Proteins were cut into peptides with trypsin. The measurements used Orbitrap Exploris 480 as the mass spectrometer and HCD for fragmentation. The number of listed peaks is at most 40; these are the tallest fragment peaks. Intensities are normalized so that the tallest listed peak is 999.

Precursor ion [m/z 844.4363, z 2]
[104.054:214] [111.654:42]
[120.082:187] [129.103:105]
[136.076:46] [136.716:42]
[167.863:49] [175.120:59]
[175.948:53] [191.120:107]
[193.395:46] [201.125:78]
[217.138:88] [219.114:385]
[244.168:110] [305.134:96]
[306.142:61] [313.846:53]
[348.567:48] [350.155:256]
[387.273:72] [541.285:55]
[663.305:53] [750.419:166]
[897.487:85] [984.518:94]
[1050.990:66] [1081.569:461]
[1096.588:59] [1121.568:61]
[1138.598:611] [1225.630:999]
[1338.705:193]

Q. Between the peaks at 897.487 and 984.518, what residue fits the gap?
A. A residue mass of 87.032, that of serine (S), matches the observed gap of 87.031.

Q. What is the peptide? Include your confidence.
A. FAMLSGPSFAYEVIR [confident]

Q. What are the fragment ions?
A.
104.054  imm M
120.082  imm F
136.076  imm Y
175.120  y1
191.120  a2
201.125  int(LS)
219.114  b2
350.155  b3
387.273  y3
541.285  y9++
750.419  y6
897.487  y7
984.518  y8
1081.569  y9
1121.568  y10-NH3
1138.598  y10
1225.630  y11
1338.705  y12

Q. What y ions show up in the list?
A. y1, y3, y6, y7, y8, y9, y10, y11 and y12.